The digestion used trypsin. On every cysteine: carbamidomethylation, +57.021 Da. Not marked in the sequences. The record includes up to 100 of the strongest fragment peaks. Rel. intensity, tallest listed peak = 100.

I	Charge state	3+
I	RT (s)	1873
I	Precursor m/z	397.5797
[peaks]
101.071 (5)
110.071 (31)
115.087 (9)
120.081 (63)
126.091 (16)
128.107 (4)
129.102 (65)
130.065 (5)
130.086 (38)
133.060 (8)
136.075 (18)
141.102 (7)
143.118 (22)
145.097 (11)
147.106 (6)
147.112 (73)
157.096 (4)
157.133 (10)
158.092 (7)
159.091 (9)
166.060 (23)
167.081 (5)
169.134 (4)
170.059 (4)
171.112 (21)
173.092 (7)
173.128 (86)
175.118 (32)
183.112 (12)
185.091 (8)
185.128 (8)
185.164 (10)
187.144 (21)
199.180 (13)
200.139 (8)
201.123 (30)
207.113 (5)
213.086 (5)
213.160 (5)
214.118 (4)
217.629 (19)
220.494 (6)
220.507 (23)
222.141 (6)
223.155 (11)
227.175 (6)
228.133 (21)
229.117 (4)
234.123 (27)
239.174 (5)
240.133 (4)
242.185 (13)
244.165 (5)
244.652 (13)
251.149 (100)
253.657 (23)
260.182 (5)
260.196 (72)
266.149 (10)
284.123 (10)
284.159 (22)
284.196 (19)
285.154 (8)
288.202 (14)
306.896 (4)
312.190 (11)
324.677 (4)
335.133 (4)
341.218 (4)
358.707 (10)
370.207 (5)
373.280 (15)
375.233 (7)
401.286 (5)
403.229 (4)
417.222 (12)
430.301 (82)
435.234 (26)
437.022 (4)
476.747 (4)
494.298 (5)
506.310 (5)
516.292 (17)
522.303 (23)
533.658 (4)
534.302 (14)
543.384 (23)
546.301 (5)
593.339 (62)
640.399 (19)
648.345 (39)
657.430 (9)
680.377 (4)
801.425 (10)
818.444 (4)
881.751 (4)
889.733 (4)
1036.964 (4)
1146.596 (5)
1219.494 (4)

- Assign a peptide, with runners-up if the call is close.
  LHPSVNLGILK - 99%

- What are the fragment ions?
  y1 147.112
y2 260.196
y3 373.280
y3^2 187.144
y4 430.301
y5 543.384
y6 657.430
b2 251.149
b4 435.234
b5 534.302
b6 648.345
b6^2 324.677
b8 818.444
y1-H2O 129.102
y1-NH3 130.086
y2-H2O 242.185
y6-NH3 640.399
b4-H2O 417.222
b5-H2O 516.292
b8-NH3 801.425
a2 223.155
a5 506.310
int. PSV-H2O 266.149
int. PSV 284.159
int. LGI 284.196
int. NLG 285.154
H immonium 110.071

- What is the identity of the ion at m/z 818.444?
  m/z 818.444 corresponds to b8, i.e. the first 8 residues (LHPSVNLG), charge 1+.

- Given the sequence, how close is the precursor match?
  m/z (calc) = 397.5800; error = -0.9 ppm.

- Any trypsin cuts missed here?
  It has none.